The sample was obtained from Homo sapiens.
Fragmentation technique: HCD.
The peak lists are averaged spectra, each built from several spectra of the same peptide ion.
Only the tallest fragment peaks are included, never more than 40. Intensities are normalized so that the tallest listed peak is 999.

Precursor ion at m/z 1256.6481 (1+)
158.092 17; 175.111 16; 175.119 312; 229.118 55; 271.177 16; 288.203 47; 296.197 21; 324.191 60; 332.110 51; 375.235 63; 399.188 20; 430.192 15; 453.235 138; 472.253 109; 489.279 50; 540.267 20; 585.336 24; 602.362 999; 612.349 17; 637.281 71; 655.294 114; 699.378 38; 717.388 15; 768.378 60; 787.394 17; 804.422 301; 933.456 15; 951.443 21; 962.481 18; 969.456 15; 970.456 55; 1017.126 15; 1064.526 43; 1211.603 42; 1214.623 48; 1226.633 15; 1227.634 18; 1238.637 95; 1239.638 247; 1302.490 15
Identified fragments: {"y1": 175.12, "y2": 288.20, "y3": 375.24, "y4": 489.28, "y5": 602.36, "y6": 717.39, "y7": 804.42, "y8": 933.46, "b3": 324.19, "b4": 453.24, "b5": 540.27, "b6": 655.29, "b7": 768.38, "b9": 969.46, "y5-NH3": 585.34, "y6-H2O": 699.38, "y7-NH3": 787.39, "b6-H2O": 637.28, "b9-H2O": 951.44, "b10-H2O": 1064.53, "a3": 296.20, "prec-H2O": 1238.64, "int VE": 229.12, "int ESD": 332.11, "int SDIN": 430.19}
Peptide matches:
#1 Q[Gln->pyro-Glu]LVESDINSLR (0.99)
Chemical formula: C53H89N15O20
Theoretical neutral mass: 1255.6408 Da
Intensity explained: 80%
Protein: Keratin, type I cuticular Ha3-II (KRT33B, Q14525)
Residues: 153-163
Taxon: Homo sapiens
Residues the ladder does not order: Q1-V3